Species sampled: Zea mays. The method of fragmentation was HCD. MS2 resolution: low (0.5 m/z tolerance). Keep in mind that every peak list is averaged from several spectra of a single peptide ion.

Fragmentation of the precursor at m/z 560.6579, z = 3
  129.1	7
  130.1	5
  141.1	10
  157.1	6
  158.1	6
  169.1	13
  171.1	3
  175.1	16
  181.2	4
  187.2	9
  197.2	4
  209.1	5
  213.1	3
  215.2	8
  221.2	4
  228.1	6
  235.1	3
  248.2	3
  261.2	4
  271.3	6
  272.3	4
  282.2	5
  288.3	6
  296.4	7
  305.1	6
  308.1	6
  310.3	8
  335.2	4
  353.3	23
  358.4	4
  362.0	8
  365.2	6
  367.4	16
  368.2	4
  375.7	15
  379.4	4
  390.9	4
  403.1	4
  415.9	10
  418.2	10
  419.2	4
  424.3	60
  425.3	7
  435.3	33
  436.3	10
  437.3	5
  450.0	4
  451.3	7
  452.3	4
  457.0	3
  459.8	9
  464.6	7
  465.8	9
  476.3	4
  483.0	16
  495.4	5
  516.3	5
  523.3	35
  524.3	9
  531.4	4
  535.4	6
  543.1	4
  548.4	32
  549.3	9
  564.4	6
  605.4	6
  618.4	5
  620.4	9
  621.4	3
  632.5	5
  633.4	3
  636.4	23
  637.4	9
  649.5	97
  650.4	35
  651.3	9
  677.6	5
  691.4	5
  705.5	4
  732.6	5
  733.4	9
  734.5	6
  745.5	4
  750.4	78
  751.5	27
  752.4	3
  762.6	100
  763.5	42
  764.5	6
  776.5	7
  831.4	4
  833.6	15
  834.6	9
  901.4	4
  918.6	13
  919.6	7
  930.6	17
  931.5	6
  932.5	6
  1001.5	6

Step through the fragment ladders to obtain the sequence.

Precursor: m/z 560.6579; charge: 3+; neutral mass: 1678.952 Da.

Starting from water plus a proton (19.018), the y series reads from the C-terminus:
y1 175.1: +156.1 = R
y2 288.3: +113.2 = L/I
y3 435.3: +147.0 = F
y4 548.4: +113.1 = L/I
y5 649.5: +101.1 = T
y6 762.6: +113.1 = L/I
y7 833.6: +71.0 = A
y8 930.6: +97.0 = P
Last y ion to MH+: 749.4 = an unassigned stretch

b series, read from the N-terminus, starting from a proton (1.007):
b? 353.3: +352.3 = an unassigned stretch
b? 523.3: +170.0 = maybe A + V, or G + L/I; order not shown
b? 636.4: +113.1 = L/I
b? 750.4: +114.0 = N
b? 918.6: +168.2 = maybe A + P; order not shown

Partial sequence: [352.3 Da][170.0 Da]LNPALTLFLR. Leu and Ile weigh the same, so both are written L.

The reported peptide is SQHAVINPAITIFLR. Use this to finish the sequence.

352.3: SQH, 352.150 by calculation
170.0: AV, 170.106 by calculation
Total: 1678.952 Da calculated, 1678.952 Da from the precursor.

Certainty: 99%
Assigned peaks:
  762.6 y6
  649.5 y5
  750.4 b7
  424.3 b8 2+ or b4
  763.5 y6 isotope
  650.4 y5 isotope
  523.3 b5
  435.3 y3
  548.4 y4
  751.5 b7 isotope
  353.3 b3
  636.4 b6
  930.6 y8
  175.1 y1
  833.6 y7
  375.7 b7 2+
  918.6 b9
  436.3 y3 isotope
  418.2 y3-NH3
  733.4 y13 2+ or b7-NH3
  459.8 b9 2+
  637.4 b6 isotope
  834.6 y7 isotope
  465.8 y8 2+
  549.3 y4 isotope
  524.3 b5 isotope
  919.6 b9 isotope
  157.1 y1-H2O
  931.5 y8 isotope
  288.3 y2
  271.3 y2-NH3
  516.3 b10 2+
  632.5 y5-NH3
  618.4 b6-H2O
  335.2 b3-H2O